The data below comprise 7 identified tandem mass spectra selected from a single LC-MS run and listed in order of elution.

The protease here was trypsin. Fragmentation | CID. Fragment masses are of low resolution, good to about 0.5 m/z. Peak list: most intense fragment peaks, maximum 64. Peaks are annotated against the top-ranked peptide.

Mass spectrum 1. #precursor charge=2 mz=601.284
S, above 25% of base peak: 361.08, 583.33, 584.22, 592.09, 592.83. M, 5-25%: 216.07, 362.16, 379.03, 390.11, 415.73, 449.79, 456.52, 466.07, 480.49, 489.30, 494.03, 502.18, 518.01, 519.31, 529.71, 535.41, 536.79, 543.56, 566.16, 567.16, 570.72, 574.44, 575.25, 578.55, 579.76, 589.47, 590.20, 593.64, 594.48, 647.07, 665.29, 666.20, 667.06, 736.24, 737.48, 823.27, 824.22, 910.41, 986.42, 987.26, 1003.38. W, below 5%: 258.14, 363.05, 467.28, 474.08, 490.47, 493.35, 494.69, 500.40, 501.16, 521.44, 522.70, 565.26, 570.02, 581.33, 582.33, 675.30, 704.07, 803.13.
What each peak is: y(3) (390.11), y(5) (665.29), y(6) (736.24), y(7) (823.27), y(8) (986.42), b(2) (216.07), b(3) (379.03), b(4) (466.07), y(2)-H2O (258.14), y(4)-NH3 (501.16), b(3)-H2O (361.08), p-H2O 2+ (592.09), y(7) isotope (824.22), y(8) isotope (987.26)
Top candidate: NTYSAFQNTR
Assignment confidence: 99%
Molecular formula: C51H76N16O18; Bond coverage: 5 of 9

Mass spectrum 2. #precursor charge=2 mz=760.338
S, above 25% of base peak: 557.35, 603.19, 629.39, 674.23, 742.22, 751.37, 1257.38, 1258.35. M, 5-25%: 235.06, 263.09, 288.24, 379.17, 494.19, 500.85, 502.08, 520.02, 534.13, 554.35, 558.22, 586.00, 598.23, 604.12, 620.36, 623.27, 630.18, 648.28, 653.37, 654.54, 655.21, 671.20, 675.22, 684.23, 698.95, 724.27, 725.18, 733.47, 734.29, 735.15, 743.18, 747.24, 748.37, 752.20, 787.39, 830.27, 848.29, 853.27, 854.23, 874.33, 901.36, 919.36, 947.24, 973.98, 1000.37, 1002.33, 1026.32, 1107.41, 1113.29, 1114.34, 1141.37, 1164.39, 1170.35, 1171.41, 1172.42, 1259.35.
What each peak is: y(3) (379.17), y(4) (494.19), y(5) (623.27), y(6) (724.27), y(7) (853.27), y(9) (1113.29), y(9) 2+ (557.35), y(10) (1170.35), y(10) 2+ (586.00), y(11) (1257.38), y(11) 2+ (629.39), b(2) (263.09), b(9) (1026.32), b(10) (1141.37), y(11)-H2O 2+ (620.36), a(2) (235.06), p-H2O 2+ (751.37), y(10) isotope (1171.41), y(11) isotope (1258.35)
Top candidate: YVSGPYETEDGFR
Assignment confidence: 99%
Molecular formula: C68H94N16O24; Bond coverage: 8 of 12

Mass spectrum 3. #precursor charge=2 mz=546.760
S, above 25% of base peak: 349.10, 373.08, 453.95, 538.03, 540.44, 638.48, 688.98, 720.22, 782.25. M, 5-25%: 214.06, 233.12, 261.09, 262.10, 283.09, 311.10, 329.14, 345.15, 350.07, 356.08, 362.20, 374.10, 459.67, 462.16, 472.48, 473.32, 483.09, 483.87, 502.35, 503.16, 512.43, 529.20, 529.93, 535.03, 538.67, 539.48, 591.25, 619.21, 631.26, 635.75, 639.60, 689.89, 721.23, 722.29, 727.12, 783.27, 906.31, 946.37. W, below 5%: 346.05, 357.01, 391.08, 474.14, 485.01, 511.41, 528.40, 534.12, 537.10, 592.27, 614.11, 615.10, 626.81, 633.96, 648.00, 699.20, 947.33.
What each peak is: y(2) (262.10), y(3) (349.10), y(4) (462.16), y(5) (591.25), y(6) (720.22), y(7) (906.31), y(7) 2+ (453.95), b(2) (373.08), b(4) (631.26), a(2) (345.15), p-NH3 2+ (538.67), y(3) isotope (350.07), b(2) isotope (374.10), y(5) isotope (592.27), y(6) isotope (721.23)
Top candidate: WWEEISSR
Assignment confidence: 99%
Molecular formula: C50H69N13O15; Bond coverage: 6 of 7

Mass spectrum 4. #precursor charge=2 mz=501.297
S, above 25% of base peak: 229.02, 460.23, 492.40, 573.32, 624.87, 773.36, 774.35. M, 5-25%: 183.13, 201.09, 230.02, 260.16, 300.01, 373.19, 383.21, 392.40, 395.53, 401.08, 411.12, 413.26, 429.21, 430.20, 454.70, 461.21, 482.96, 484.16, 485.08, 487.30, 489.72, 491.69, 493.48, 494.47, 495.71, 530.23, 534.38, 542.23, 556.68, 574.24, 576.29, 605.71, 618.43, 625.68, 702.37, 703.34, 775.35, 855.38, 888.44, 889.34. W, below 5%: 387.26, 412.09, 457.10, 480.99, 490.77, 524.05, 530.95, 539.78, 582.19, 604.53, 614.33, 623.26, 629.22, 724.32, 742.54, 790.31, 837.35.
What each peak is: y(2) (260.16), y(3) (373.19), y(4) (460.23), y(5) (573.32), y(6) (702.37), y(7) (773.36), y(7) 2+ (387.26), y(8) (888.44), b(2) (229.02), b(3) (300.01), b(4) (429.21), b(5) (542.23), b(6) (629.22), b(8) (855.38), b(4)-H2O (411.12), b(7)-H2O (724.32), b(8)-H2O (837.35), a(2) (201.09), p-H2O 2+ (492.40), b(4)-H2O isotope (412.09), y(4) isotope (461.21), y(5) isotope (574.24), y(6) isotope (703.34), y(7) isotope (774.35), y(8) isotope (889.34)
Top candidate: IDAELSLLK
Assignment confidence: 99%
Molecular formula: C45H80N10O15; Bond coverage: 8 of 8

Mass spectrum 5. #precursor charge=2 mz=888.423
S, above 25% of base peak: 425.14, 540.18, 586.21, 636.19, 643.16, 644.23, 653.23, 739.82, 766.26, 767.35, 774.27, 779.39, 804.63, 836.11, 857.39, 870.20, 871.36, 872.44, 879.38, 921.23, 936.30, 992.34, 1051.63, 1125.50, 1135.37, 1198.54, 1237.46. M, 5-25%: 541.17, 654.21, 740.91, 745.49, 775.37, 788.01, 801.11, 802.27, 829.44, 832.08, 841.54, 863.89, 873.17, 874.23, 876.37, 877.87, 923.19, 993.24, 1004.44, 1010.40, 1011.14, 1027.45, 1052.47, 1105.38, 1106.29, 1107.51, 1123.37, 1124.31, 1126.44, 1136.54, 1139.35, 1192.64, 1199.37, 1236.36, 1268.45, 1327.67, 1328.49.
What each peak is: y(3) (425.14), y(4) (540.18), y(5) (653.23), y(6) (766.26), y(8) (936.30), y(9) (1051.63), y(10) (1198.54), y(11) (1327.67), y(13) 2+ (779.39), b(9) (1010.40), b(10) (1123.37), y(5)-NH3 (636.19), b(9)-H2O (992.34), b(10)-H2O (1105.38), y(4) isotope (541.17), y(5) isotope (654.21), b(9)-H2O isotope (993.24), y(9) isotope (1052.47), b(10) isotope (1124.31), y(10) isotope (1199.37), y(11) isotope (1328.49)
Top candidate: SMMVEFDGLLLDYSR
Assignment confidence: 85%
Close rivals: SMMVEFDGILIDYSR (confidence 15%)
I/L variants: identical fragment masses.
Molecular formula: C78H122N18O25S2; Bond coverage: 9 of 14

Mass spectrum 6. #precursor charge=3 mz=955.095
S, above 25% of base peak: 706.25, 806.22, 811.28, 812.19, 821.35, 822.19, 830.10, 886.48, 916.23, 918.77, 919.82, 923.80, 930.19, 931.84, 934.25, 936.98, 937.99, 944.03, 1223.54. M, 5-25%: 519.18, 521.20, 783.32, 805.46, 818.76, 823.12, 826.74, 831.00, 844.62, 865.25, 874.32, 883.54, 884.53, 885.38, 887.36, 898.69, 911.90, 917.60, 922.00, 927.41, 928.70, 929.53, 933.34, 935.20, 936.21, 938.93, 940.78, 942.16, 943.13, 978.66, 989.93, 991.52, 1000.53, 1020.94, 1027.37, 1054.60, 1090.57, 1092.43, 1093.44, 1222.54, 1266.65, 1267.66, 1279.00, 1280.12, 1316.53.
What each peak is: y(5) (521.20), y(7) (706.25), y(8) (821.35), y(9) (934.25), y(11) (1092.43), y(16) 2+ (818.76), y(17) 2+ (883.54), y(18) 2+ (918.77), b(8) (811.28), b(10) (1027.37), b(16) 2+ (830.10), b(17) 2+ (886.48), b(24) 2+ (1222.54), b(26) 2+ (1316.53), y(8) isotope (822.19)
Top candidate: GFGFVTMASEAEMNDAISALDGQTMGGR
Assignment confidence: 90%
Molecular formula: C119H187N33O43S3; Bond coverage: 12 of 27

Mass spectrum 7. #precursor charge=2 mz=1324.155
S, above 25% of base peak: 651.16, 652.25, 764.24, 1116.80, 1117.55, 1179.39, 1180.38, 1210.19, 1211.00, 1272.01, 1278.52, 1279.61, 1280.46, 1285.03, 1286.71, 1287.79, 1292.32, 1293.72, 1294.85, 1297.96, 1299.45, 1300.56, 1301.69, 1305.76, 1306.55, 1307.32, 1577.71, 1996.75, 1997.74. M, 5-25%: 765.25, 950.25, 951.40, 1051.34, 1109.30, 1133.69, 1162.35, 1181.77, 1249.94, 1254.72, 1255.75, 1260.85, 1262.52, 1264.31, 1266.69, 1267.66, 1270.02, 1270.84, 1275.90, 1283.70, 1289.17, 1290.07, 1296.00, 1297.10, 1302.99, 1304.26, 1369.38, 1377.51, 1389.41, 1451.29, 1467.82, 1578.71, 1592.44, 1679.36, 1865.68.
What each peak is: y(5) (651.16), y(6) (764.24), y(8) (950.25), y(9) (1051.34), y(10) (1179.39), y(11) (1278.52), y(12) (1377.51), y(14) (1577.71), y(20) 2+ (1116.80), y(21) 2+ (1210.19), y(22) 2+ (1266.69), b(12) (1369.38), b(18) (1996.75), y(10)-NH3 (1162.35), b(17)-H2O (1865.68), y(5) isotope (652.25), y(6) isotope (765.25), y(8) isotope (951.40), y(10) isotope (1180.38), y(11) isotope (1279.61), y(14) isotope (1578.71), b(18) isotope (1997.74)
Top candidate: DIWPSNDEIAEVVQTSVLPEMFK
Assignment confidence: 99%
Molecular formula: C119H183N27O39S; Bond coverage: 11 of 22